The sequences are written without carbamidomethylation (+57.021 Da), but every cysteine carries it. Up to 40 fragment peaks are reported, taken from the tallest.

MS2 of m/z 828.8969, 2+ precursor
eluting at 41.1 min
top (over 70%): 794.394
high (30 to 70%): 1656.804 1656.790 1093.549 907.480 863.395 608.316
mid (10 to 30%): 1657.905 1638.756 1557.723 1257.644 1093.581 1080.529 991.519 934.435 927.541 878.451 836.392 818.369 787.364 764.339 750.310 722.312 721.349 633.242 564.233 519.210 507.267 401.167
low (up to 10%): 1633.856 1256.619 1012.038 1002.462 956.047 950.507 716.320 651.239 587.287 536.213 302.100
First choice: VDN(+0.98)AYWLWTFQGR (prob. 95%)
Theoretical neutral mass: 1655.7732 Da
Mass error: +3.6 ppm
Cleavages seen: 7 of 12
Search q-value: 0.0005
Protein: Eukaryotic translation initiation factor 3 subunit B (Eif3b, Q8JZQ9)
Location: 666-678
Organism: Mus musculus
Neutral mass: 1655.779 Da
Order not fixed by the main ion series: D2-A4, F10-R13
Peaks accounted for: internal-DN(+0.98)A (302.10), b4 (401.17), y4 (507.27), internal-N(+0.98)AYW (536.21), b5 (564.23), y5 (608.32), a6 (722.31), b6 (750.31), y6 (794.39), b7 (863.40), y7 (907.48), y8 (1093.55), y9 (1256.62), y12 (1557.72), p (1656.79)

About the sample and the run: Species of origin: Mus musculus. Proteins interacting with YBX1 were immunoprecipitated from total lysate of mouse bone marrow myeloma cells using a YBX1 antibody and identified by mass spectrometry. Recorded for this sample: material: bone marrow myeloma cells; treatment: immunoprecipitation with anti-YBX1 antibody; extract: YBX1 immunoprecipitate, in-gel trypsin digest. Protease for the digest: trypsin. Spectra were acquired by CID fragmentation; the instrument was Q Exactive HF.